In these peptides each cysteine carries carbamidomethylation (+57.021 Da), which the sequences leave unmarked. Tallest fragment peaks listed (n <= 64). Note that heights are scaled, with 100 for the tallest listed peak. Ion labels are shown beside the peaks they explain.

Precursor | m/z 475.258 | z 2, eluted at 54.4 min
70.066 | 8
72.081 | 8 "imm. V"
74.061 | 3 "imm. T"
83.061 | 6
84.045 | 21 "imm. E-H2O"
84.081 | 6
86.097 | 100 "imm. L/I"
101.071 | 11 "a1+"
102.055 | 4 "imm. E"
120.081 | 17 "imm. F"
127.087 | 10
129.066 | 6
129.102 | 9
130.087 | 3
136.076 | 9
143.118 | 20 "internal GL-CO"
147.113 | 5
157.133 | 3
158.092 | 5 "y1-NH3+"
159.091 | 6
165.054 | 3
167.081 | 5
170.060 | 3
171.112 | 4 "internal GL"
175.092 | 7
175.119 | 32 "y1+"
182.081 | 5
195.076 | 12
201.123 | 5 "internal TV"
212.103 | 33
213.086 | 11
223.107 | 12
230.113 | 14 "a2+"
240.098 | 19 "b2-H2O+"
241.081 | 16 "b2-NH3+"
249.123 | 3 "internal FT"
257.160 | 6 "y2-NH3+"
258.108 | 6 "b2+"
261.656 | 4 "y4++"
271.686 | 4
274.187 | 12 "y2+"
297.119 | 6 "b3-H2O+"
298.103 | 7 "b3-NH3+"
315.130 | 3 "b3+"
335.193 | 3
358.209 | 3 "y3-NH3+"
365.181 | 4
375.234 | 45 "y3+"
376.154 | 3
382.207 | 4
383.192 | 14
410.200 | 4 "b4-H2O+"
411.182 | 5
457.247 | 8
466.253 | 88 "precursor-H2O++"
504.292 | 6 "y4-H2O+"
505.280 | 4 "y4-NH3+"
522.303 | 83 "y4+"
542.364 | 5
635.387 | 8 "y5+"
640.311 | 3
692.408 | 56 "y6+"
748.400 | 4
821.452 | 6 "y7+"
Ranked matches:
* QEGLFTVR - confident
Mods: none; Chemical formula: C42H68N12O13; Matched intensity: 74%; Cleavages seen: 7 of 7; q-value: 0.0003; Protein match: Uncharacterized protein (PBR_2486, D8DZC6); Position in protein: 75-82; Taxon: Segatella baroniae; Measured neutral mass: 948.501 Da

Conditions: The sample is from Segatella baroniae B14. Sample details: strain: B14; material: cells; medium: M2-B. Proteolysis was carried out with trypsin. MS instrument: Q Exactive HF | fragmentation: HCD.